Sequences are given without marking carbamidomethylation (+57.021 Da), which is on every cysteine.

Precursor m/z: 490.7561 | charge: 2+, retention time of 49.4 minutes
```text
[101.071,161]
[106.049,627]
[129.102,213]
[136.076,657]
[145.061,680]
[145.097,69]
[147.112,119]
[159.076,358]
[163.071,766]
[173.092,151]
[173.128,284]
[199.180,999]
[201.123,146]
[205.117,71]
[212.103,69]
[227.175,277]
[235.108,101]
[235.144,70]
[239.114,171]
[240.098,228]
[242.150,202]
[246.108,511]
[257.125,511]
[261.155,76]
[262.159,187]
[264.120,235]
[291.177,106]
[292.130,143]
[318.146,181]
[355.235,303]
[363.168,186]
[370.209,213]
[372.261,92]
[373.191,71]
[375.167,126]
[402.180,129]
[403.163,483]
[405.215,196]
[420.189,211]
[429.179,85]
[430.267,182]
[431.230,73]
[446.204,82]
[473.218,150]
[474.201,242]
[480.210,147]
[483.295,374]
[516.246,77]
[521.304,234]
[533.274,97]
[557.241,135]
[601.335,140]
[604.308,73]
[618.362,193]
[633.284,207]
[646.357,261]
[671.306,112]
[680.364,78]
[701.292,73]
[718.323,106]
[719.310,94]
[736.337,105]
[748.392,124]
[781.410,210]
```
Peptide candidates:
1) IIQQYATGS - 99%
Modifications: none
Monoisotopic mass: 979.4975 Da
Precursor mass error: +0.2 ppm
Annotated peaks:
  106.049 y_1
  163.071 y_2
  264.120 y_3
  227.175 b_2
  355.235 b_3
  483.295 b_4
  646.357 b_5
  145.061 y_2-H2O
  246.108 y_3-H2O
  480.210 y_5-H2O
  736.337 y_7-H2O
  199.180 a_2
  618.362 a_5
  145.097 internal AT-CO
  159.076 internal TG
  173.092 internal AT
  235.108 internal YA
  242.150 internal IQ
  257.125 internal QQ
  292.130 internal QY
  363.168 internal QYA
  370.209 internal IQQ
  420.189 internal QQY
  533.274 internal IQQY
  101.071 imm(Q)
  136.076 imm(Y)

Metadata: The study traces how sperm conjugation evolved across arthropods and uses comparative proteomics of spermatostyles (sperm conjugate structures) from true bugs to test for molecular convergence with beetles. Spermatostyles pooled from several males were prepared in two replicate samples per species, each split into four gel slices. Experimental condition: organism: Cuerna striata; material: spermatostyles (pooled from several males); extract: SDS-PAGE gel slice, in-gel tryptic digest; fraction: gel slice 4. The protein sample was treated with trypsin for digestion. Instrument for these spectra: Orbitrap Fusion Lumos.